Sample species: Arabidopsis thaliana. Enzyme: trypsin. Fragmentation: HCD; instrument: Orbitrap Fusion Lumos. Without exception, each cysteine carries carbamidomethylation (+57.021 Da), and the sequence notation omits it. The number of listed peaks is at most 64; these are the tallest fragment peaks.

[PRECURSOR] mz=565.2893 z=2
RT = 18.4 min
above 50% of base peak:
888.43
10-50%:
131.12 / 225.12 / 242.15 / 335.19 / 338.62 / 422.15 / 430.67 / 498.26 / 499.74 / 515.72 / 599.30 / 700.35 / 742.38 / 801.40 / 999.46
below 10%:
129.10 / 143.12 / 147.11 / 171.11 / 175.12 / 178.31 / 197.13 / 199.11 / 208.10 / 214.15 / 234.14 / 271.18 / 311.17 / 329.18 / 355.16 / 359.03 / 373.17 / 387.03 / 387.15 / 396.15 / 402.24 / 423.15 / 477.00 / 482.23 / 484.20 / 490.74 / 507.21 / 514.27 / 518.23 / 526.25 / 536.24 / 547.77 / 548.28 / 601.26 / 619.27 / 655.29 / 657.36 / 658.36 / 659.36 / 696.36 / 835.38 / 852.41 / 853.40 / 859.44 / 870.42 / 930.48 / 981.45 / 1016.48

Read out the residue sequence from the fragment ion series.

Precursor at m/z 565.2893 and 2+, hence neutral mass 1128.564 Da.

y series, read from the C-terminus, beginning at water plus a proton (19.018):
y1 147.11: +128.09 = K
y2 234.14: +87.03 = S
y3 335.19: +101.05 = T
y4 498.26: +163.07 = Y
y5 599.30: +101.04 = T
y6 700.35: +101.05 = T
y7 801.40: +101.05 = T
y8 888.43: +87.03 = S
Gap from the last y ion to MH+: 241.14 = a gap, perhaps L/I + Q

Start at 1.007 (a proton) and follow the b series from the N-terminus:
b2 242.15: +241.14 = a gap, perhaps L/I + Q
b3 329.18: +87.03 = S

Sequence with mass gaps: <241.14>STTTYTSK.

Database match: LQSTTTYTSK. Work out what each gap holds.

The gap of 241.14 is LQ, calculated 241.143.
Total: 1128.566 Da calculated, 1128.564 Da from the precursor.

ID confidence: 0.99
Fragment annotation: [(147.11, "y1+"), (234.14, "y2+"), (335.19, "y3+"), (498.26, "y4+"), (599.30, "y5+"), (700.35, "y6+"), (801.40, "y7+"), (888.43, "y8+"), (242.15, "b2+"), (329.18, "b3+"), (129.10, "y1-H2O+"), (870.42, "y8-H2O+"), (999.46, "y9-NH3+"), (499.74, "y9-H2O++"), (225.12, "b2-NH3+"), (311.17, "b3-H2O+"), (214.15, "a2+")]